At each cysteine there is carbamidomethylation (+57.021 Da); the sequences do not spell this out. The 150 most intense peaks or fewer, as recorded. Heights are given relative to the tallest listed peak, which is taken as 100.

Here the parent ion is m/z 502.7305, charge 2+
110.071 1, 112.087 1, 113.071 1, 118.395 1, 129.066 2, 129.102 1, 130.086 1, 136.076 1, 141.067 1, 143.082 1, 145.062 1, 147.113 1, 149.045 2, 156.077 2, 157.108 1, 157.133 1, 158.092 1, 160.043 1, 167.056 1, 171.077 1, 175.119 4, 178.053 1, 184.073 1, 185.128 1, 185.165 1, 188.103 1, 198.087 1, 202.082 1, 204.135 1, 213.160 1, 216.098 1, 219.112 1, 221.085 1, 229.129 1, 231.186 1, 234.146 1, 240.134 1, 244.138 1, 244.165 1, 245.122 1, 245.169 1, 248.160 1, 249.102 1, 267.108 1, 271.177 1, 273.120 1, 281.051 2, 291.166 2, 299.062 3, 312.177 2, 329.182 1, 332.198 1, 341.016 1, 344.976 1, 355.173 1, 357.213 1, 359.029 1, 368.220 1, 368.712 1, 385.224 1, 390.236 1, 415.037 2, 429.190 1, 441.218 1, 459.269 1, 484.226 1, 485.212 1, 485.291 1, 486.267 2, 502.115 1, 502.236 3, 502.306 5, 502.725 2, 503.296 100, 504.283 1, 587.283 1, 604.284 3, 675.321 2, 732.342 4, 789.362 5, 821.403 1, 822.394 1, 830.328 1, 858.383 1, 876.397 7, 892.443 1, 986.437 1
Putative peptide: GASGGAYEHR (99%)
PTMs: none
Chemical formula: C41H61N15O15
Theoretical neutral mass: 1003.4472 Da
Error: -0.7 ppm
Share of listed intensity explained: 21%
Backbone bonds with an ion: 8 of 9
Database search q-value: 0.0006
Protein match: Heterogeneous nuclear ribonucleoprotein H (HNRNPH1, P31943)
Species: Homo sapiens
Residues whose order the peaks leave open: G1-A2
Peak assignments:
110.071,imm. H
112.087,imm. R-NH3
129.066,b2
136.076,imm. Y
145.062,int. SG
157.108,y1-H2O
158.092,y1-NH3
175.119,y1
184.073,int. SGG-H2O
188.103,a3
198.087,b3-H2O
202.082,int. SGG
216.098,b3
245.122,a4
267.108,int. EH
273.120,b4
312.177,y2
441.218,y3
604.284,y4
675.321,y5
732.342,y6
789.362,y7
858.383,y8-H2O
876.397,y8

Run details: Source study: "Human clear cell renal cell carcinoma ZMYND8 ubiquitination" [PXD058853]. In terms of species, the sample is from Homo sapiens. The study asks how the ubiquitin ligase adaptor SPOP modifies ZMYND8 in clear cell renal cell carcinoma and drives mTOR inhibitor resistance. For this dataset, tagged ZMYND8 was co-expressed with ubiquitin and SPOP in 293T cells and immunopurified (anti-HA or anti-Flag) to map ubiquitination sites. Conditions of this sample: strain: HEK293T; material: cell lysate immunoprecipitate; genotype: overexpression of tagged ZMYND8, ubiquitin and SPOP. The digest was prepared with trypsin. Instrument: LTQ Orbitrap Elite. The software merged each recognised isotope cluster into one peak at charge 1.